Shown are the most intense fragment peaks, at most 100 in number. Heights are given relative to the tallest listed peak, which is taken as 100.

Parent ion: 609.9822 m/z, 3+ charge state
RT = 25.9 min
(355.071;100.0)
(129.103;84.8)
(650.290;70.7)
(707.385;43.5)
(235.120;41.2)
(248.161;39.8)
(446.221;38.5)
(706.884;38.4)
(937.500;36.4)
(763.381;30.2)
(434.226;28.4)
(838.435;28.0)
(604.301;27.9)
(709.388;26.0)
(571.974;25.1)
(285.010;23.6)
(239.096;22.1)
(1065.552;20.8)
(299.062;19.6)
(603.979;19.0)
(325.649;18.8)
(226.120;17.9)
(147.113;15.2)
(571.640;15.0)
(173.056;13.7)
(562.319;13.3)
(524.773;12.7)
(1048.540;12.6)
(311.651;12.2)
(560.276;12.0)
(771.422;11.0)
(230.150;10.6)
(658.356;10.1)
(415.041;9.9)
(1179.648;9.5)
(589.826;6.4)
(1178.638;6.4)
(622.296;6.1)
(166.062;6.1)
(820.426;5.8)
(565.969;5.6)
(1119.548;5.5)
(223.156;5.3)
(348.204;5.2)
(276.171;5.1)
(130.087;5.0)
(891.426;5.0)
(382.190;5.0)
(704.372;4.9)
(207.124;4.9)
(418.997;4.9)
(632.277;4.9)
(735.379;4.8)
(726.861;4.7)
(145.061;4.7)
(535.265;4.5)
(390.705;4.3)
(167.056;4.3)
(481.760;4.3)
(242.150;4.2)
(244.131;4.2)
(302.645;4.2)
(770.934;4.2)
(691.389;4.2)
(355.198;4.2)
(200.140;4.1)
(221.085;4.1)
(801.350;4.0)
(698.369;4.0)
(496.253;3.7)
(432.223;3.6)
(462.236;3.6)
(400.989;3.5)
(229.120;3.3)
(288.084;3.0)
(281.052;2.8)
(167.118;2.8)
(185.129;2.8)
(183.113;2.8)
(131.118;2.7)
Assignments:
ion	m/z
y1	147.113
y2	248.161
y4	434.226
y5	562.319
y6	709.388
y6 2+	355.198
y7	838.435
y8	937.500
y9	1065.552
y10	1178.638
y10 2+	589.826
y11 2+	658.356
y12 2+	706.884
y13 2+	770.934
y15 3+	571.640
b2	173.056
b3	288.084
b6	650.290
b6 2+	325.649
b7	763.381
b7 2+	382.190
b8	891.426
b8 2+	446.221
b10	1119.548
b10 2+	560.276
y1-H2O	129.103
y1-NH3	130.087
y2-H2O	230.150
y7-H2O	820.426
y9-NH3	1048.540
y9-NH3 2+	524.773
y12-NH3 2+	698.369
b6-H2O	632.277
a2	145.061
a6	622.296
a7	735.379
parent-H2O 3+	603.979
parent-NH3 3+	604.301
PH-CO internal	207.124
VE internal	229.120
PH internal	235.120
IQ internal	242.150
DK internal	244.131
FK internal	276.171
PHI internal	348.204
EFKG internal	462.236
PHIQVE internal	704.372
y15 3+ 13C	571.974
y12 2+ 13C	707.385
ID: DGDKPHIQVEFKGETK
Reliability: 99%
Theoretical neutral mass: 1826.9163 Da
Matched intensity: 73%
Protein's organism: Dictyostelium discoideum
Order taken from the database: G13-E14

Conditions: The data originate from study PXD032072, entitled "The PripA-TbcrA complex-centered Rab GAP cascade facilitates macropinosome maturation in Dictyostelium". This sample is of Dictyostelium discoideum origin. The study identifies the PripA-TbcrA complex acting as a Rab GAP cascade during macropinosome maturation in Dictyostelium. Proteins bound to PripA-GFP were pulled down with anti-GFP beads, separated by SDS-PAGE, and each lane was cut into three slices for LC-MS/MS. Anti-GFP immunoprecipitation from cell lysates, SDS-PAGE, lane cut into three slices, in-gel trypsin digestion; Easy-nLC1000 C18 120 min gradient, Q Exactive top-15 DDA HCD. Digestion of the proteins employed trypsin. Acquisition details: instrument Q Exactive, fragmentation HCD.